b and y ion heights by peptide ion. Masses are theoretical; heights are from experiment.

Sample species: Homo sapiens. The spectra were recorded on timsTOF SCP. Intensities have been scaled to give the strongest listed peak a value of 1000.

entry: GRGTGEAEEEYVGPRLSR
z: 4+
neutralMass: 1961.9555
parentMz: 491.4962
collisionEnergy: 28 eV
ions:
  343.209: 823  # y6++
  392.743: 1000  # y7++
  429.220: 874  # b5+
  474.275: 886  # y8++
  538.796: 684  # y9++
  558.263: 291  # b6+
  603.317: 861  # y10++
  629.300: 240  # b7+
  667.839: 874  # y11++

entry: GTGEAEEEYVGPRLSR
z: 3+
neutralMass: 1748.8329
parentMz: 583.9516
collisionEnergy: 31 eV
ions:
  343.209: 1000  # y6++
  345.140: 710  # b4+
  392.743: 947  # y7++
  474.275: 588  # y8++
  538.796: 779  # y9++
  603.317: 450  # y10++
  628.389: 817  # y5+
  667.839: 794  # y11++
  674.263: 794  # b7+
  685.410: 382  # y6+
  703.357: 977  # y12++
  767.878: 374  # y13++
  788.368: 863  # b15++
  796.389: 863  # y14++

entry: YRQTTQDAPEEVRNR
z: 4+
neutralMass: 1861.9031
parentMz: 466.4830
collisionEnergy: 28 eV
ions:
  320.172: 283  # b2+
  450.238: 734  # y7++
  485.757: 1000  # y8++
  531.254: 511  # b9++
  543.270: 690  # y9++
  549.278: 168  # b4+
  595.775: 522  # b10++
  607.300: 511  # y10++
  650.326: 397  # b5+
  673.374: 304  # y5+

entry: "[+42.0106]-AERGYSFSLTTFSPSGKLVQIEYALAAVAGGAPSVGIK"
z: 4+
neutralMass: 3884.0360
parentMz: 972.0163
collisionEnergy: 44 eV
ions:
  549.319: 438  # y13++
  577.777: 375  # b10++
  600.372: 312  # y6+
  671.409: 205  # y7+
  728.430: 554  # y8+
  785.452: 884  # y9+
  856.489: 929  # y10+
  955.557: 714  # y11+
  1036.028: 500  # b19++
  1100.058: 1000  # b20++

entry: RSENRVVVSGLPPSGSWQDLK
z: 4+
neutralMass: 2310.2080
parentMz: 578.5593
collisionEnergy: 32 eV
ions:
  375.224: 524  # y3+
  542.797: 608  # b10++
  557.780: 699  # y10++
  599.339: 825  # b11++
  689.362: 1000  # y5+
  768.418: 581  # b15++
  920.447: 273  # y8+
  1017.500: 602  # y9+

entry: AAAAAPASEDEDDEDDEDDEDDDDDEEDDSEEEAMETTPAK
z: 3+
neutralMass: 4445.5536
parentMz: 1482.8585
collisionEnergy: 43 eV
ions:
  285.156: 470  # b4+
  315.203: 628  # y3+
  356.193: 1000  # b5+
  416.250: 497  # y4+
  517.298: 503  # y5+
  524.283: 290  # b7+
  646.341: 383  # y6+
  777.381: 219  # y7+
  848.418: 219  # y8+
  855.384: 399  # b10+
  977.461: 312  # y9+
  1078.403: 541  # y19++
  1106.503: 459  # y10+
  1135.916: 388  # y20++
  1193.430: 377  # y21++
  1235.546: 454  # y11+
  1322.578: 328  # y12+
  1343.523: 328  # b14+
  1458.550: 153  # b15+
  1674.561: 497  # y29++

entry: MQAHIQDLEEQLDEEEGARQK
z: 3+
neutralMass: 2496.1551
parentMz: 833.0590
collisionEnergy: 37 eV
ions:
  275.171: 320  # y2+
  331.143: 234  # b3+
  409.212: 599  # y7++
  468.202: 335  # b4+
  473.733: 1000  # y8++
  559.331: 756  # y5+
  598.274: 675  # b10++
  662.304: 660  # b11++
  688.374: 91  # y6+
  716.339: 655  # y12++
  780.860: 152  # y13++
  817.416: 376  # y7+
  824.372: 954  # b7+
  840.880: 477  # b14++
  937.456: 300  # b8+
  1061.486: 350  # y9+

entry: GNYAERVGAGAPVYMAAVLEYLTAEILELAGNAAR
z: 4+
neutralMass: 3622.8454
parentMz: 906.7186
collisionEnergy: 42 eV
ions:
  317.193: 294  # y3+
  401.214: 538  # y8++
  431.236: 309  # y4+
  488.258: 1000  # y5+
  514.298: 280  # y10++
  559.295: 935  # y6+
  572.281: 327  # b12++
  621.815: 371  # b13++
  672.379: 375  # y7+
  691.316: 76  # b6+
  703.347: 313  # b14++
  790.384: 316  # b7+
  801.421: 182  # y8+
  804.385: 451  # b16++
  839.904: 378  # b17++
  889.438: 400  # b18++
  914.505: 280  # y9+
  923.999: 356  # y17++
  945.980: 385  # b19++
  1027.589: 200  # y10+
  1046.501: 375  # b11+
  1092.033: 291  # b21++
  1156.632: 116  # y11+
  1227.669: 33  # y12+
  1328.717: 385  # y13+

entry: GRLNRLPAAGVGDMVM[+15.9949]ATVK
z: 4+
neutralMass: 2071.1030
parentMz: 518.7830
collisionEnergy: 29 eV
ions:
  347.229: 543  # y3+
  418.266: 392  # y4+
  439.770: 219  # b8++
  475.288: 320  # b9++
  503.799: 374  # b10++
  553.333: 327  # b11++
  565.301: 259  # y5+
  581.844: 360  # b12++
  597.358: 155  # b5+
  639.357: 1000  # b13++
  664.370: 453  # y6+
  704.878: 367  # b14++
  795.410: 367  # y7+

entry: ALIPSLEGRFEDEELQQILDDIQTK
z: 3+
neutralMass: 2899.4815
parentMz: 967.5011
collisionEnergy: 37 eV
ions:
  376.219: 366  # y3+
  489.303: 67  # y4+
  537.295: 918  # y9++
  719.357: 507  # y6+
  724.424: 649  # b7+
  832.441: 940  # y7+
  850.430: 694  # b15++
  914.460: 1000  # b16++
  945.525: 485  # y8+
  978.489: 739  # b17++
  1035.031: 82  # b18++
  1073.584: 373  # y9+
  1089.040: 798  # y18++
  1206.600: 485  # b21++
  1302.145: 739  # y22++
  1443.769: 358  # y12+